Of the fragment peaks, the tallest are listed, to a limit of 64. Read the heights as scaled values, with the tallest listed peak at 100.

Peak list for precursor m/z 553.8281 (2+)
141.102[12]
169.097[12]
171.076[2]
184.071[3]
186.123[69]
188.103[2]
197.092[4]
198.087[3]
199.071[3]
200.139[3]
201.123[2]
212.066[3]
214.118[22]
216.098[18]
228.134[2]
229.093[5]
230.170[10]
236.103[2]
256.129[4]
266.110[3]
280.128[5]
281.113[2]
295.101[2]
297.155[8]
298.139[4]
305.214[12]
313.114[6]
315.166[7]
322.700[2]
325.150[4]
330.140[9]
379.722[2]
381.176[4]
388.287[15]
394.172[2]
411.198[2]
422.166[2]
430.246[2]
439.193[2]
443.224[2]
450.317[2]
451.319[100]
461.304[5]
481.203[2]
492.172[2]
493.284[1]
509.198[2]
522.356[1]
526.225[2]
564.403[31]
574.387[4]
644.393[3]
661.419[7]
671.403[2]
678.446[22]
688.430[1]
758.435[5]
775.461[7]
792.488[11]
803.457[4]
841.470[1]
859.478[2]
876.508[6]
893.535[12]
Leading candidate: NVTNNLK[+304.2071], 99%
Modified residues: a TMTpro tag on K7
Precursor mass error: +0.0 ppm
Matched intensity: 72%
Cleavages seen: 5 of 6
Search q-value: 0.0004
Measured neutral mass: 1105.642 Da
Order taken from the database: N1-V2
Peaks accounted for: a(2) (186.123); internal TN-CO (188.103); b(2)-NH3 (197.092); internal TN-H2O (198.087); internal NL-CO (200.139); internal VT (201.123); b(2) (214.118); internal TN (216.098); internal NL (228.134); internal NN (229.093); b(3)-H2O (297.155); b(3)-NH3 (298.139); tag ion (305.214); b(3) (315.166); internal TNN (330.140); b(4)-H2O (411.198); internal TNNL (443.224); y(1) (451.319); b(5)-NH3 (526.225); y(2) (564.403); y(3)-NH3 (661.419); y(3) (678.446); y(4)-NH3 (775.461); y(4) (792.488); y(5)-NH3 (876.508); y(5) (893.535)

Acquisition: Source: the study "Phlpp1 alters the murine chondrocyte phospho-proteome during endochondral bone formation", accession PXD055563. The sample originates from Mus musculus. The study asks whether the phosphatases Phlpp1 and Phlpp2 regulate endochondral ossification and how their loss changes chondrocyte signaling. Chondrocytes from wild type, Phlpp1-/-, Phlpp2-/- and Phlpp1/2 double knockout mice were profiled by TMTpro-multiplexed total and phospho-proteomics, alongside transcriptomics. The sample: material: chondrocytes; extract: total protein (unenriched); fraction: 09. The peptides come from proteins digested with trypsin. The mass spectrometer used for acquisition was Orbitrap Fusion Lumos.